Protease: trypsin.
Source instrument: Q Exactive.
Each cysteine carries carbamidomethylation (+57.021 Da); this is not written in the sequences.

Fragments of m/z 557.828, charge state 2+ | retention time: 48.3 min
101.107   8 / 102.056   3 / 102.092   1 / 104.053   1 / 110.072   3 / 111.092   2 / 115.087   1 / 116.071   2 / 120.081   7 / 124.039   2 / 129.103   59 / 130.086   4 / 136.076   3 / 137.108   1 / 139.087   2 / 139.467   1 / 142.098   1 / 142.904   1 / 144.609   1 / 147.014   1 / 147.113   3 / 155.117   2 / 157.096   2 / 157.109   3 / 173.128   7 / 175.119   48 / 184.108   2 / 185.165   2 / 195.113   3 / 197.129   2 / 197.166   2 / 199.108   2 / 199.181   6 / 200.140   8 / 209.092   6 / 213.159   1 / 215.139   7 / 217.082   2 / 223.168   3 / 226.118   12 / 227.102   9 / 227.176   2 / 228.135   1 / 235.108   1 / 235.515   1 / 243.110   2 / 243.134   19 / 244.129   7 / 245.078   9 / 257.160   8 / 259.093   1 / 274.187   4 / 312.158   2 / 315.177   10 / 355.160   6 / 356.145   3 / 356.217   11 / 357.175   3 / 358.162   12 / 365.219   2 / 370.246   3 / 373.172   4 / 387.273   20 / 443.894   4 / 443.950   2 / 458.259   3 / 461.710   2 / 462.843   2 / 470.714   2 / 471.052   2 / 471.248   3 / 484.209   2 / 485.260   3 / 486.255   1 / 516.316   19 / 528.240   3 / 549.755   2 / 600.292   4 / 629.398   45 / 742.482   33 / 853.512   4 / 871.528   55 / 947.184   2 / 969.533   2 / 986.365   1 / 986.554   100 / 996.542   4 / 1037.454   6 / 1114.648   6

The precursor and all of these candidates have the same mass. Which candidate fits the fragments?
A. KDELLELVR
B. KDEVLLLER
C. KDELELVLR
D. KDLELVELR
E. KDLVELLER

Answer: A (KDELLELVR).

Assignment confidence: almost certain, 99%
Peak identities:
y8	986.554
y7	871.528
y1	175.119
y5	629.398
y6	742.482
y3	387.273
y4	516.316
int EL	243.134
b2-H2O	226.118
int DEL	358.162
int ELL	356.217
int DE	245.078
b2-NH3	227.102
y2-NH3	257.160
a1	101.107
b2	244.129
int EL-CO	215.139
b3-H2O	355.160
int LL-CO	199.181
parent	1114.648
y7-H2O	853.512
y2	274.187
b3	373.172
y3-NH3	370.246
y8-NH3++	485.260
b3-NH3	356.145
a4	458.259
imm E	102.056
int DELL	471.248
y1-H2O	157.109
int LL	227.176
y8-NH3	969.533
int DE-CO	217.082
int LV-CO	185.165
int LV	213.159
b4	486.255